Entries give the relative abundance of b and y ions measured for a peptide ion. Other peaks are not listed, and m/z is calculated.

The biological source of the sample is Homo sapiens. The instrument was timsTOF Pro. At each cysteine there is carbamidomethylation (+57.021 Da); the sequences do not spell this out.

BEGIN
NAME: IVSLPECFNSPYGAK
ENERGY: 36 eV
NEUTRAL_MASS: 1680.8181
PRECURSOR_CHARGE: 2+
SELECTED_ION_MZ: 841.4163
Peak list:
300.192 | 1000 "b3"
413.276 | 660 "b4"
535.287 | 366 "y5"
622.320 | 412 "y6"
639.371 | 392 "b6"
883.431 | 59 "y8"
946.470 | 320 "b8"
1147.545 | 301 "b10"
1172.504 | 379 "y10"
1269.557 | 412 "y11"
END

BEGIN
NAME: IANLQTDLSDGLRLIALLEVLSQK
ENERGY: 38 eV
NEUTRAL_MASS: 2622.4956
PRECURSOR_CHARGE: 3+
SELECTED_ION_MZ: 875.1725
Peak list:
287.682 | 1000 "y5²⁺"
299.171 | 560 "b3"
362.203 | 451 "y3"
412.255 | 430 "b4"
540.314 | 700 "b5"
574.356 | 430 "y5"
703.398 | 218 "y6"
755.915 | 487 "b14²⁺"
776.993 | 751 "y14²⁺"
904.517 | 461 "b17²⁺"
934.564 | 233 "y17²⁺"
961.060 | 378 "b18²⁺"
992.078 | 663 "y18²⁺"
1025.581 | 435 "b19²⁺"
1042.602 | 497 "y19²⁺"
1106.631 | 52 "y20²⁺"
1163.173 | 502 "y21²⁺"
END

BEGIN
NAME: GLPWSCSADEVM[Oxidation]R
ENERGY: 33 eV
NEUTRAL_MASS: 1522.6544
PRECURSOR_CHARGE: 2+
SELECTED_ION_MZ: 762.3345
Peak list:
268.166 | 260 "b3"
322.154 | 345 "y2"
421.223 | 226 "y3"
454.245 | 293 "b4"
541.277 | 272 "b5"
550.265 | 281 "y4"
665.292 | 324 "y5"
701.308 | 220 "b6"
736.329 | 220 "y6"
788.340 | 223 "b7"
823.361 | 428 "y7"
859.377 | 242 "b8"
974.404 | 220 "b9"
983.392 | 1000 "y8"
1070.424 | 948 "y9"
1256.503 | 153 "y10"
1353.556 | 205 "y11"
END

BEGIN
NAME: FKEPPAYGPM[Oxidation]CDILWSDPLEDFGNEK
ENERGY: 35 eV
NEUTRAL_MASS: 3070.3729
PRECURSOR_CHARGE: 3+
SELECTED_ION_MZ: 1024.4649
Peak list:
447.220 | 752 "y4"
502.266 | 455 "b4"
761.839 | 74 "b13²⁺"
818.381 | 818 "b14²⁺"
838.358 | 686 "y7"
911.421 | 529 "b15²⁺"
951.442 | 471 "y8"
969.433 | 347 "y16²⁺"
1012.450 | 735 "b17²⁺"
1048.495 | 306 "y9"
1119.988 | 1000 "y19²⁺"
1163.521 | 967 "y10"
1250.554 | 174 "y11"
1436.633 | 190 "y12"
END

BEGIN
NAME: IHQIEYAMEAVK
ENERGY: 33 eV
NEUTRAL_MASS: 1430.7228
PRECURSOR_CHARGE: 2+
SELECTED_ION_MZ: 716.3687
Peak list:
246.181 | 337 "y2"
251.150 | 363 "b2"
317.218 | 373 "y3"
379.209 | 1000 "b3"
446.261 | 369 "y4"
492.293 | 219 "b4"
577.301 | 232 "y5"
621.336 | 392 "b5"
648.339 | 160 "y6"
784.399 | 281 "b6"
811.402 | 523 "y7"
855.436 | 503 "b7"
940.444 | 356 "y8"
986.476 | 147 "b8"
1053.529 | 333 "y9"
1115.519 | 177 "b9"
1181.587 | 369 "y10"
1186.556 | 190 "b10"
1285.625 | 245 "b11"
END

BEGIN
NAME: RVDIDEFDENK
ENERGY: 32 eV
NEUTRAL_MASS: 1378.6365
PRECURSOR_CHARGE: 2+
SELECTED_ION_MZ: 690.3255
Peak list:
261.156 | 338 "y2"
371.204 | 1000 "b3"
390.198 | 700 "y3"
484.288 | 265 "b4"
505.225 | 354 "y4"
599.315 | 388 "b5"
652.294 | 208 "y5"
728.357 | 504 "b6"
781.336 | 431 "y6"
875.426 | 181 "b7"
896.363 | 88 "y7"
990.453 | 650 "b8"
1009.447 | 35 "y8"
1119.495 | 77 "b9"
1233.538 | 304 "b10"
END